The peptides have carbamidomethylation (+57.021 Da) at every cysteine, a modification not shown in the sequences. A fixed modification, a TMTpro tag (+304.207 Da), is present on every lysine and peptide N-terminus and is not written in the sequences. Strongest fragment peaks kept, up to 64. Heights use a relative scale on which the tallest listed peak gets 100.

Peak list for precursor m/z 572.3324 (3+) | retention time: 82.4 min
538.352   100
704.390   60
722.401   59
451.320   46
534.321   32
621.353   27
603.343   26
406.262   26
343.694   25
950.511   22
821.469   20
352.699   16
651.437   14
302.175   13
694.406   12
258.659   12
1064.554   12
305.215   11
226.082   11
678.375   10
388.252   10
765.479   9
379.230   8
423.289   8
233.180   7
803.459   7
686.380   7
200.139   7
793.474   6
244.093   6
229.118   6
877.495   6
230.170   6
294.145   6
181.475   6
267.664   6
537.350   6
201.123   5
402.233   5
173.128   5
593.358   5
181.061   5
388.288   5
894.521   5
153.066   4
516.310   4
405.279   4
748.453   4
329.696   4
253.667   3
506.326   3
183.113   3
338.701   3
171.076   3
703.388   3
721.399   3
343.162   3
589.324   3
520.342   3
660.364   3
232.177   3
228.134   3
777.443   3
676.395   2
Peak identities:
mz,ion
451.320,y1 +K
538.352,y2 +S
651.437,y3 +L
765.479,y4 +N
894.521,y5 +E
406.262,b1 +T
534.321,b2 +Q
621.353,b3 +S
722.401,b4 +T
821.469,b5 +V
950.511,b6 +E
1064.554,b7 +N
520.342,y2-H2O
748.453,y4-NH3
877.495,y5-NH3
516.310,b2-H2O
603.343,b3-H2O
704.390,b4-H2O
803.459,b5-H2O
506.326,a2
593.358,a3
694.406,a4
793.474,a5
173.128,internal-TV-CO
183.113,internal-TV-H2O
200.139,internal-NL-CO
201.123,internal-TV
226.082,internal-EN-H2O
228.134,internal-NL
229.118,internal-VE
244.093,internal-EN
343.162,internal-VEN
305.215,whole tag
Top hit: TQSTVENLSK
Probability correct: 99%
Chemical formula: C61[13C]14H129N15[15N]4O25 | Theoretical neutral mass: 1713.9758 Da | Mass error: -0.3 ppm | Intensity explained: 74% | Bond coverage: 9 of 9 | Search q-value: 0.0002 | Neutral mass: 1713.975 Da | Order not fixed by the main ion series: none

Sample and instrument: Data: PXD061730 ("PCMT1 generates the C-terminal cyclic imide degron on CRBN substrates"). Species listed for the study: Homo sapiens and Mus musculus. Experimental condition: run type: fraction series; material: hippocampus; tmt channels: wild type and Crbn knockout mice (4 each); fraction: 4. Enzyme used for proteolysis: trypsin. Peptides were fragmented with HCD and the spectra were recorded on Orbitrap Eclipse.